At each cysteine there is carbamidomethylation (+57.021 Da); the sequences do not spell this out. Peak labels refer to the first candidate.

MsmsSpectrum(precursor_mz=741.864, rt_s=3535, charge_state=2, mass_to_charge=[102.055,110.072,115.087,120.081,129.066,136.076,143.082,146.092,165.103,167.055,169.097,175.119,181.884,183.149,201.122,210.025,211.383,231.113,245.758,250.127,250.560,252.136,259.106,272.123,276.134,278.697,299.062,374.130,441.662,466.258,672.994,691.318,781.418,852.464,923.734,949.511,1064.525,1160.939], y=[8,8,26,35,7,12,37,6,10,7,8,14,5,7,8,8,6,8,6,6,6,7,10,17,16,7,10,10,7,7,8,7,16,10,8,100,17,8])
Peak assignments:
102.06	imm E
115.09	a2
120.08	imm F
143.08	b2
169.10	internal-PA
175.12	y1
272.12	b3
466.26	y9-H2O^2+
781.42	y7
852.46	y8
949.51	y9
1064.53	y10
Putative IDs:
- AAEFDPATSTAVFR | 99%
PTMs: none | Molecular formula: C66H99N17O22 | Theoretical neutral mass: 1481.7151 Da | Share of listed intensity explained: 59% | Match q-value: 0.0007 | Neutral mass: 1481.713 Da | Order taken from the database: T8-F13

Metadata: Proteins were proteolysed with trypsin. Precursors were fragmented using HCD; instrument: Q Exactive.